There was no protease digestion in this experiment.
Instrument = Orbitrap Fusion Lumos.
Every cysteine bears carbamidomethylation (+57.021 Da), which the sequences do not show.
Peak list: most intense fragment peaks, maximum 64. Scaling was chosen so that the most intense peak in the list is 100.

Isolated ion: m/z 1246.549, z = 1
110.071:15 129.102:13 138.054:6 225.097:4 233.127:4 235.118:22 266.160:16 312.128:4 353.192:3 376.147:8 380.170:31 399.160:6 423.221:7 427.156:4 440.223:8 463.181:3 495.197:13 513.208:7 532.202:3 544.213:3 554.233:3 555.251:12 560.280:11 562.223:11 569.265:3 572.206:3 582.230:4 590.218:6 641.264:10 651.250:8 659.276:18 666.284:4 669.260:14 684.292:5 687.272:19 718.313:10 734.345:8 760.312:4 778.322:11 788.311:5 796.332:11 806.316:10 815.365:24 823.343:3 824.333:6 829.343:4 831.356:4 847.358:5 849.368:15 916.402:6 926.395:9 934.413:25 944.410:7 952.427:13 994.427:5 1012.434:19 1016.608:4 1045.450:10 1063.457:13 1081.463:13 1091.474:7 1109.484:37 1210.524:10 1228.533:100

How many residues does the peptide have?
Length: 10 residues.

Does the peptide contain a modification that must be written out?
None to report.

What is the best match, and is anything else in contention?
HPYDSSHKEF (99%)

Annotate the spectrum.
423.221 is y3+ +KEF, 560.280 is y4+ +H, 734.345 is y6+ +SS, 849.368 is y7+ +D, 1012.434 is y8+ +Y, 1109.484 is y9+ +P, 235.118 is b2+ +HP, 513.208 is b4+ +YD, 687.272 is b6+ +SS, 824.333 is b7+ +H, 952.427 is b8+ +K, 1081.463 is b9+ +E, 831.356 is y7-H2O+, 994.427 is y8-H2O+, 1091.474 is y9-H2O+, 582.230 is b5-H2O+, 669.260 is b6-H2O+, 806.316 is b7-H2O+, 934.413 is b8-H2O+, 1063.457 is b9-H2O+, 659.276 is a6+, 796.332 is a7+, 1228.533 is precursor-H2O+, 225.097 is internal SH, 266.160 is internal HK, 312.128 is internal SSH, 353.192 is internal SHK, 376.147 is internal PYD, 427.156 is internal DSSH, 440.223 is internal SSHK, 463.181 is internal PYDS, 110.071 is imm(H)

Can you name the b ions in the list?
b2, b4, b6, b7, b8 and b9.

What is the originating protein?
NFX1-type zinc finger-containing protein 1 (ZNFX1, Q9P2E3, Homo sapiens), residues 1307 to 1316.

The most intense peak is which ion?
The annotation at m/z 1228.533 is precursor-H2O+, which stands for the whole peptide after loss of water.